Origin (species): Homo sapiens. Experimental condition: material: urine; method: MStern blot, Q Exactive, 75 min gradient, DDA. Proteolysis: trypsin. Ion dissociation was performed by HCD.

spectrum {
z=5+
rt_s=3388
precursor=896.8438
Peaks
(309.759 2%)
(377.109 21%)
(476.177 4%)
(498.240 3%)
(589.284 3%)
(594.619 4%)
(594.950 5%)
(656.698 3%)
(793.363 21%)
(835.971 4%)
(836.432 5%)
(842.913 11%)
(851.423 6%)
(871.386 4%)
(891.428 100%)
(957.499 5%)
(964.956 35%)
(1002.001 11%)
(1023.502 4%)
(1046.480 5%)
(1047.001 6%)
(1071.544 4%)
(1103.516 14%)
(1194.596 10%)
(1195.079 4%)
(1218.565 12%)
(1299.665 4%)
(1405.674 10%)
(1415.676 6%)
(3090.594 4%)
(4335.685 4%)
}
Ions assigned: 377.109 (b3), 476.177 (b4), 594.619 (y15^3), 594.950 (y15^3 iso1), 793.363 (y13^2), 836.432 (b15^2), 842.913 (y14^2), 891.428 (y15^2), 964.956 (y16^2), 1046.480 (y17^2), 1103.516 (y18^2), 1194.596 (b21^2), 1415.676 (b13)
Candidates:
  SC[Carbamidomethyl]EVPTRLNSASLKQPYITQNYFPVGTVVEYEC[Carbamidomethyl]RPGYR via the M+1 peak (0.85)
Monoisotopic mass: 4478.1787 Da | Order taken from the database: S1-E3, P5-L13, K14-Q15, P16-Q20, G26-R38